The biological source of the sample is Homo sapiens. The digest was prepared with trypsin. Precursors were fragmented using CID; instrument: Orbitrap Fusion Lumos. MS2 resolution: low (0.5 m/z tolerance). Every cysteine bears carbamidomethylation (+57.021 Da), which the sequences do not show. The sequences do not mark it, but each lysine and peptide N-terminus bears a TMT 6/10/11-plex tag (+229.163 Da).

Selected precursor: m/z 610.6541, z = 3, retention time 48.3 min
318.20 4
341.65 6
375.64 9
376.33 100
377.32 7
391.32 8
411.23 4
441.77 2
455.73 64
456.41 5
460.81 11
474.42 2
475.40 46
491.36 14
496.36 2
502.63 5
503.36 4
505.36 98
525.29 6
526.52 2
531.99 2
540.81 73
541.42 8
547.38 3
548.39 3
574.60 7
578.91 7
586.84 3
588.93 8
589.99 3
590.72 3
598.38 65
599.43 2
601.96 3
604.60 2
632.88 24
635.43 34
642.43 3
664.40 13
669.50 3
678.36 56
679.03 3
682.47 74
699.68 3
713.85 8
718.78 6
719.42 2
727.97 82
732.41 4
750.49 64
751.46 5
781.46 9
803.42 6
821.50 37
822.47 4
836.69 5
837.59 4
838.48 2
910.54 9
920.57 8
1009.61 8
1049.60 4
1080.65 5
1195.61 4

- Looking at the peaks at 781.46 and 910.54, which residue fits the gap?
  For a gap of 129.08, the match is glutamate (E), with residue mass 129.04.

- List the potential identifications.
  1) EHDAVEVADCVK	99%

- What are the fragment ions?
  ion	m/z
y1	376.33
b7^2+	505.36
b11^2+	727.97
b4	682.47
b8^2+	540.81
b9^2+	598.38
b6^2+	455.73
y4	750.49
b10^2+	678.36
y2	475.40
y5	821.50
y3	635.43
y11^3+	491.36
b4-18	664.40
y6^2+	460.81
y4^2+	375.64
b5	781.46
b6	910.54
b5^2+	391.32
y6	920.57
b7	1009.61
y1 iso1	377.32
y7^2+	525.29
b8	1080.65
y4 iso1	751.46
y5^2+	411.23
y3^2+	318.20
y7	1049.60
y5 iso1	822.47
b9	1195.61
y4-18	732.41
b2	496.36